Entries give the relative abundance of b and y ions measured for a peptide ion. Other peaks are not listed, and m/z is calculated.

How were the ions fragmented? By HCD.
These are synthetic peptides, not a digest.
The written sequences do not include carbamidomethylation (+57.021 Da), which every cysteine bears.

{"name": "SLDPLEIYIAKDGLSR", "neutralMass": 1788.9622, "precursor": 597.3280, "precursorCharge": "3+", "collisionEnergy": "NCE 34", "mass_to_charge": [175.119, 201.123, 262.151, 316.150, 338.193, 373.711, 430.253, 432.257, 511.785, 547.283, 568.327, 632.848, 675.378, 689.390, 737.917, 746.416, 795.430, 859.500, 1022.563, 1135.647, 1264.690, 1377.774], "rel_int": [0.110, 0.730, 0.050, 0.310, 0.040, 0.050, 0.060, 0.460, 0.200, 0.340, 0.310, 0.550, 0.310, 0.380, 1.000, 0.720, 0.580, 0.480, 0.820, 0.440, 0.260, 0.060], "ann": ["y(1)", "b(2)", "y(2)", "b(3)", "y(6)++", "y(7)++", "y(8)++", "y(4)", "y(9)++", "y(5)", "y(10)++", "y(11)++", "y(6)", "y(12)++", "y(13)++", "y(7)", "y(14)++", "y(8)", "y(9)", "y(10)", "y(11)", "y(12)"]}

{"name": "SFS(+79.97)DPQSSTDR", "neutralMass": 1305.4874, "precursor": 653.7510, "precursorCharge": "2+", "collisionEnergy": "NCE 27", "mass_to_charge": [175.119, 235.108, 290.146, 391.194, 395.688, 402.106, 478.226, 517.133, 565.258, 693.316, 790.369, 905.396, 1072.394], "rel_int": [0.070, 0.260, 0.040, 0.070, 0.270, 0.050, 0.110, 0.060, 0.220, 0.110, 1.000, 0.140, 0.200], "ann": ["y(1)", "b(2)", "y(2)", "y(3)", "y(7)++", "b(3)", "y(4)", "b(4)", "y(5)", "y(6)", "y(7)", "y(8)", "y(9)"]}

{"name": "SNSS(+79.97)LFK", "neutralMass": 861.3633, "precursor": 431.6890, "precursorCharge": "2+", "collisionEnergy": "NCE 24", "mass_to_charge": [147.113, 202.082, 289.114, 294.181, 388.173, 407.265, 574.264, 661.296, 775.339], "rel_int": [0.980, 1.000, 0.050, 0.530, 0.140, 0.180, 0.200, 0.880, 0.340], "ann": ["y(1)", "b(2)", "b(3)", "y(2)", "y(6)++", "y(3)", "y(4)", "y(5)", "y(6)"]}

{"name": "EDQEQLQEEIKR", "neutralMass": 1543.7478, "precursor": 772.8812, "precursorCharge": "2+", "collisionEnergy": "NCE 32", "mass_to_charge": [175.119, 245.077, 303.214, 373.135, 416.298, 458.267, 502.178, 522.296, 545.341, 586.817, 630.237, 650.846, 674.383, 743.321, 802.442, 915.526, 1043.584, 1172.627, 1300.686], "rel_int": [0.650, 0.090, 0.370, 0.370, 0.300, 0.030, 0.210, 0.030, 0.350, 0.030, 0.090, 0.100, 0.620, 0.060, 1.000, 0.970, 0.590, 0.370, 0.030], "ann": ["y(1)", "b(2)", "y(2)", "b(3)", "y(3)", "y(7)++", "b(4)", "y(8)++", "y(4)", "y(9)++", "b(5)", "y(10)++", "y(5)", "b(6)", "y(6)", "y(7)", "y(8)", "y(9)", "y(10)"]}